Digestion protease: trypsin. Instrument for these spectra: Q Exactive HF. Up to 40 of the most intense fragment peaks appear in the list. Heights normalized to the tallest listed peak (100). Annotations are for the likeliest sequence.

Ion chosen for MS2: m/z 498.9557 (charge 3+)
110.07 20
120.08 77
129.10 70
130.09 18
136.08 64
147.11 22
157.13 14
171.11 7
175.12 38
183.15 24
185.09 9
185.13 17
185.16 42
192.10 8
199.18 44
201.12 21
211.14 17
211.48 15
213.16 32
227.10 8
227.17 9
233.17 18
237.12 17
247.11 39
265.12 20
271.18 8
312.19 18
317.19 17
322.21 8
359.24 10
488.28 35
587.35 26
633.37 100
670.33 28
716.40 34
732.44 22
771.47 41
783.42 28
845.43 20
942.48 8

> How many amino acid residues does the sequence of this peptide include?
13 residues long.

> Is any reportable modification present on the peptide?
None.

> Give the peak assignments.
175.12 [y(1) +R]; 359.24 [y(3) +AL]; 488.28 [y(4) +E]; 587.35 [y(5) +V]; 716.40 [y(6) +E]; 845.43 [y(7) +E]; 942.48 [y(8) +P]; 271.18 [y(2)-NH3]; 322.21 [b(3)-NH3]

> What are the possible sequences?
KIPLTPEEVEALR - 99%